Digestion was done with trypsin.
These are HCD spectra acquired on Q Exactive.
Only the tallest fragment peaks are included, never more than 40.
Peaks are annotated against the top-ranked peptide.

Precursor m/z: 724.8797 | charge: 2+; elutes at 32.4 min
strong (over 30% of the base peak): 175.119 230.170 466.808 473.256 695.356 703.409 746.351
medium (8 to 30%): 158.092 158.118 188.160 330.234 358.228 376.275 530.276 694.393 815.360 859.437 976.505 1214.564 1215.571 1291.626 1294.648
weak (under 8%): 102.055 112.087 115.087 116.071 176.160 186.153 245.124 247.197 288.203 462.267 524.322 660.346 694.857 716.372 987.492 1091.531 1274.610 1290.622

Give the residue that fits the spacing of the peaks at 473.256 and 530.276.
The gap amounts to 57.020; the matching residue is glycine (G) at residue mass 57.021.

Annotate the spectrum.
175.119,y1
288.203,y2
462.267,y4
703.409,y6
976.505,y9
1091.531,y10
358.228,b1
473.256,b2
530.276,b3
746.351,b5
859.437,b6
987.492,b7
158.092,y1-NH3
330.234,a1
716.372,precursor-NH3^2
112.087,imm R-NH3
230.170,cleaved tag

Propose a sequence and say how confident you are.
[TMT6plex]-QDGTDLQSSLR
How sure: almost certain

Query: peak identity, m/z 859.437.
At m/z 859.437 the ion is b6, which denotes the first 6 residues (QDGTDL), charge 1+.

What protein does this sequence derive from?
Pericentrin (Pcnt, P48725), residues 2662 to 2672.

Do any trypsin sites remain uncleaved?
Zero.